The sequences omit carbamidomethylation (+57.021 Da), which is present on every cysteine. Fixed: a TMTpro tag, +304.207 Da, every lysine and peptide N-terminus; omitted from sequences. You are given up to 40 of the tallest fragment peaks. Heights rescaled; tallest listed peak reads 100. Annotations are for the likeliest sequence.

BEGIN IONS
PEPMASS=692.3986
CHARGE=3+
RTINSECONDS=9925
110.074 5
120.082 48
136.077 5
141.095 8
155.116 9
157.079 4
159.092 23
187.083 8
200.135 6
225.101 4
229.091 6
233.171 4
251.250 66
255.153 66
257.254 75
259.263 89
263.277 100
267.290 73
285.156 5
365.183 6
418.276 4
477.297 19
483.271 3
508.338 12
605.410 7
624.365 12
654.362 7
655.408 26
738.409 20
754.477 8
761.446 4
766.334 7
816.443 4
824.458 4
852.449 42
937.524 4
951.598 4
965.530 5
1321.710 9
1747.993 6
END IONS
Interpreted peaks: 508.338 y2, 655.408 y3, 754.477 y4, 477.297 b2, 624.365 b3, 738.409 b4, 852.449 b5, 965.530 b6, 1321.710 b9, 824.458 a5, 120.082 imm F
Rank 1: TAFNNLENLVFGK - firm, 99%
Elemental formula: C83[13C]14H153N19[15N]4O26; Calculated monoisotopic mass: 2074.1708 Da; Share of listed intensity explained: 25%; Cleavages seen: 8 of 12; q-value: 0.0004; Organism: Cricetulus griseus

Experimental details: Source species: Cricetulus griseus. Recorded for this sample: run type: fraction series; strain: CHO-K1 GS; material: cells; extract: tryptic peptides, high pH reversed-phase fraction; fraction: fraction 4. The protease here was trypsin. Note that the instrument was timsTOF Pro.